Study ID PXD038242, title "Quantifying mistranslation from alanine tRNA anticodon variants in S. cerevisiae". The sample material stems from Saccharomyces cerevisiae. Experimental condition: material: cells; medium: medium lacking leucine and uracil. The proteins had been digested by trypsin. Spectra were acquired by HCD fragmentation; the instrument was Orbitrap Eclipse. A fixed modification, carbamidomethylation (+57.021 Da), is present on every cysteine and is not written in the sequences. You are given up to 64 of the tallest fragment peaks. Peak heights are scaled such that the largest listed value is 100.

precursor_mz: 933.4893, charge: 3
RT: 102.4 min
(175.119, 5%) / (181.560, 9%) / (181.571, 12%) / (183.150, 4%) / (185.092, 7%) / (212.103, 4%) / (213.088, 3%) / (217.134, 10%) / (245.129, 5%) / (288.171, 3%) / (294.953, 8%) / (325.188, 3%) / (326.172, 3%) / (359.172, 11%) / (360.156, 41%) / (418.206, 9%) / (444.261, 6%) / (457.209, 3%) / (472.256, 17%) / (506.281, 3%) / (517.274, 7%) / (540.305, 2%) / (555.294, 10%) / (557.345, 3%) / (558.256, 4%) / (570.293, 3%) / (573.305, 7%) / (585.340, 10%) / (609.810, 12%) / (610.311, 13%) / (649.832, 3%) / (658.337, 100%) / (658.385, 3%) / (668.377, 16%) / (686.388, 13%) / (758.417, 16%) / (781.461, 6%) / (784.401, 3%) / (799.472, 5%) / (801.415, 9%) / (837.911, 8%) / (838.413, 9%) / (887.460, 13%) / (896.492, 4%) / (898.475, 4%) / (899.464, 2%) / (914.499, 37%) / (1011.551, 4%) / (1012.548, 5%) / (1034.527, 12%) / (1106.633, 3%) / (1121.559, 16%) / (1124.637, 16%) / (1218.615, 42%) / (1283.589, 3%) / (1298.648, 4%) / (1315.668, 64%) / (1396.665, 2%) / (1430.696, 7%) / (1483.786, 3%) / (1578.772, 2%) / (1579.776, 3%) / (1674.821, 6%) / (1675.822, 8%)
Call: IPNFLTIDPIPFDPPSFEAK(+42.01)VNER [confident, 98%]
Molecular formula: C131H196N30O38 | Share of listed intensity explained: 88% | Bonds covered: 18 of 23 | Source protein: RNA polymerase-associated protein LEO1 (LEO1, P38439) | Taxon: Saccharomyces cerevisiae | Measured neutral mass: 2797.446 Da | Stretches of unproven order: I1-N3, P11-F12, A19-K20, N22-E23
Explained peaks:
y1 175.12
a2 183.15
int(PS) 185.09
int(PN) 212.10
int(DP) 213.09
int(PF-CO) 217.13
int(PF) 245.13
b3 325.19
int(IDP) 326.17
int(PNF) 359.17
int(PFD) 360.16
y3 418.21
a4 444.26
int(PFDP) 457.21
b4 472.26
y4 517.27
a5 557.35
int(PPSFE) 558.26
int(PIPFD) 570.29
int(PNFLT) 573.31
b5 585.34
y10++ 609.81
y10++ isotope 610.31
y11++ 658.34
b6-H2O 668.38
b6 686.39
y6 758.42
b7-H2O 781.46
b7 799.47
y14++ 837.91
y14++ isotope 838.41
y7 887.46
b8-H2O 896.49
b8 914.50
b9 1011.55
b9 isotope 1012.55
y8 1034.53
b10-H2O 1106.63
y9 1121.56
b10 1124.64
y10 1218.62
y11-NH3 1298.65
y11 1315.67
y12 1430.70
b13 1483.79
y14 1674.82
y14 isotope 1675.82